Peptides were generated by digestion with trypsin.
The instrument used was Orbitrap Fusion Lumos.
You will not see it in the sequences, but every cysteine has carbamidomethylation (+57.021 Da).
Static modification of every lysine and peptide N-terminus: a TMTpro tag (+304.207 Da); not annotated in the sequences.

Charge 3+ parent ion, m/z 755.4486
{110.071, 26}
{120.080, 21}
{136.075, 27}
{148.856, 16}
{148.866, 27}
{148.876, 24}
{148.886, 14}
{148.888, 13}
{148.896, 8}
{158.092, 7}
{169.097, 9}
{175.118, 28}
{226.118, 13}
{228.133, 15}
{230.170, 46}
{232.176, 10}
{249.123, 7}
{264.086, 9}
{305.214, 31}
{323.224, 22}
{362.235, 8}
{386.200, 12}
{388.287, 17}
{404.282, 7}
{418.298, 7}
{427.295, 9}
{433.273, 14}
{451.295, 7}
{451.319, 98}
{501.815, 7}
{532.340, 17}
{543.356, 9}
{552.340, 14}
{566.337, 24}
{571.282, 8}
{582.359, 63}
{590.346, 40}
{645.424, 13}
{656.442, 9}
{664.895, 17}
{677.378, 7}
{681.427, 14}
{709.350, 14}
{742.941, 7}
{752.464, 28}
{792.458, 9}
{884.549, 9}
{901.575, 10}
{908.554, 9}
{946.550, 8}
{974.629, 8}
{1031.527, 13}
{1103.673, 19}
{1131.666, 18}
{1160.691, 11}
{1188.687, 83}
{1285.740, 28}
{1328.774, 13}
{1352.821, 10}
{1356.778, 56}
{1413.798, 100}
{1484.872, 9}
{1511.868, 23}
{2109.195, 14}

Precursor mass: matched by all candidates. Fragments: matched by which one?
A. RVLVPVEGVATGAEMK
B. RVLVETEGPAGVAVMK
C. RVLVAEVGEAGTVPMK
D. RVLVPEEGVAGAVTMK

(B)
Matched b and y ions per candidate: 2 for A, 15 for B, 4 for C and 2 for D.

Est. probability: 0.99
Fragment annotation: 169.097 is int. PA | 226.118 is int. GPA | 228.133 is int. AGV | 305.214 is intact tag | 451.295 is b5^2 | 451.319 is y1 | 501.815 is b6^2 | 543.356 is b2-NH3 | 566.337 is b7^2 | 582.359 is y2 | 656.442 is b3-NH3 | 681.427 is y3 | 752.464 is y4 | 792.458 is b13^2 | 884.549 is b5-NH3 | 901.575 is b5 | 908.554 is y6 | 1103.673 is a7 | 1131.666 is b7 | 1160.691 is a8 | 1188.687 is b8 | 1285.740 is b9 | 1328.774 is a10 | 1356.778 is b10 | 1413.798 is b11